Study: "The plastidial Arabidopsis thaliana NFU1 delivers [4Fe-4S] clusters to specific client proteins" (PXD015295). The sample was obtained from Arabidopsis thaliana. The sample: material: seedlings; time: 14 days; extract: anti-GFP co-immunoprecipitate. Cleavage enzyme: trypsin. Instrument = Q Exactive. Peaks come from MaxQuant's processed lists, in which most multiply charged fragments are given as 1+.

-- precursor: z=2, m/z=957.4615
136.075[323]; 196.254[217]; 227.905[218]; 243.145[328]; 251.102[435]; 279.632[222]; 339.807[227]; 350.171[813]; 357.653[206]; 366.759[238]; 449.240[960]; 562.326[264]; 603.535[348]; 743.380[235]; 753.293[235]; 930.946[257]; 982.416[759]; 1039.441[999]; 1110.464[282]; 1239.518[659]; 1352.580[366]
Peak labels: 982.416 [y9], 1039.441 [y10], 1110.464 [y11], 1239.518 [y12], 1352.580 [y13], 251.102 [b2], 350.171 [b3], 449.240 [b4], 562.326 [b5], 136.075 [Imm-Y]
Match: SYVVILEAGPSSDM[+15.9949]SQSK
Posterior probability: 0.90
Modified residues: oxidation on M14 | Elemental formula: C81H132N20O31S | Monoisotopic mass: 1912.9088 Da | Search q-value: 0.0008 | Precursor neutral mass: 1912.908 Da | Order not shown by the fragments: S1-Y2, P10-K18